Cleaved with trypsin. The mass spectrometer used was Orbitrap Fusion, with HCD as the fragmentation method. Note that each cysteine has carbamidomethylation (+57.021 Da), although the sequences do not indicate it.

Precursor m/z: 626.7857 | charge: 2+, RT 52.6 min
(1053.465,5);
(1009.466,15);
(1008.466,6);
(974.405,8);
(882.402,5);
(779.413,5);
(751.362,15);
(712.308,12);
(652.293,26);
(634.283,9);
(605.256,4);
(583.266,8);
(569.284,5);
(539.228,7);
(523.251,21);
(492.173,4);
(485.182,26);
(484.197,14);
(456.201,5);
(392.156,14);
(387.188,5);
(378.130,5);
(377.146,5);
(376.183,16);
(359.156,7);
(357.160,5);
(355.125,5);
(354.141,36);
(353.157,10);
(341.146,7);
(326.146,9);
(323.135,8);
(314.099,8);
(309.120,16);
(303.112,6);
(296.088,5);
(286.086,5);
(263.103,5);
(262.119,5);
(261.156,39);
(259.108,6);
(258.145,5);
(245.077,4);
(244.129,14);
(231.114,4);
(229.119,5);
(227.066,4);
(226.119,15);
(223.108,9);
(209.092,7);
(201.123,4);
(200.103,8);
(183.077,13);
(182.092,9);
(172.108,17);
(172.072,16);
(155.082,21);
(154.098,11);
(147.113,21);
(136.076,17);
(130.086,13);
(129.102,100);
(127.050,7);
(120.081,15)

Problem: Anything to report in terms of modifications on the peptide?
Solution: Negative.

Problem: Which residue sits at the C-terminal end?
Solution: K = lysine.

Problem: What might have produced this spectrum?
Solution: QAGNMVEFDNK
Confidence: near certain, 99%

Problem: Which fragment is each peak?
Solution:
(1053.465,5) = y9;
(1009.466,15) = n/a;
(1008.466,6) = n/a;
(974.405,8) = b9-H2O;
(882.402,5) = y7;
(779.413,5) = n/a;
(751.362,15) = y6;
(712.308,12) = b7-H2O;
(652.293,26) = y5;
(634.283,9) = y5-H2O;
(605.256,4) = n/a;
(583.266,8) = b6-H2O;
(569.284,5) = n/a;
(539.228,7) = n/a;
(523.251,21) = y4;
(492.173,4) = n/a;
(485.182,26) = b5-NH3;
(484.197,14) = b5-H2O;
(456.201,5) = n/a;
(392.156,14) = n/a;
(387.188,5) = n/a;
(378.130,5) = n/a;
(377.146,5) = FDN internal;
(376.183,16) = y3;
(359.156,7) = y3-NH3;
(357.160,5) = n/a;
(355.125,5) = n/a;
(354.141,36) = b4-NH3;
(353.157,10) = b4-H2O;
(341.146,7) = n/a;
(326.146,9) = n/a;
(323.135,8) = n/a;
(314.099,8) = n/a;
(309.120,16) = n/a;
(303.112,6) = GNM internal;
(296.088,5) = n/a;
(286.086,5) = n/a;
(263.103,5) = FD internal;
(262.119,5) = n/a;
(261.156,39) = y2;
(259.108,6) = n/a;
(258.145,5) = n/a;
(245.077,4) = n/a;
(244.129,14) = y2-NH3;
(231.114,4) = MV internal;
(229.119,5) = VE internal;
(227.066,4) = n/a;
(226.119,15) = n/a;
(223.108,9) = n/a;
(209.092,7) = n/a;
(201.123,4) = VE-CO internal;
(200.103,8) = b2;
(183.077,13) = b2-NH3;
(182.092,9) = b2-H2O;
(172.108,17) = a2;
(172.072,16) = GN internal;
(155.082,21) = n/a;
(154.098,11) = n/a;
(147.113,21) = y1;
(136.076,17) = n/a;
(130.086,13) = y1-NH3;
(129.102,100) = y1-H2O;
(127.050,7) = n/a;
(120.081,15) = immonium F

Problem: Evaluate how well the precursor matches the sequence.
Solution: With a calculated m/z of 626.7850, the error comes to +1.2 ppm.

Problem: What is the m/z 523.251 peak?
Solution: mz=523.251; ion=y4; description=the last 4 residues (FDNK), charge 1+

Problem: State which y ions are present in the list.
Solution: y1, y2, y3, y4, y5, y6, y7 and y9.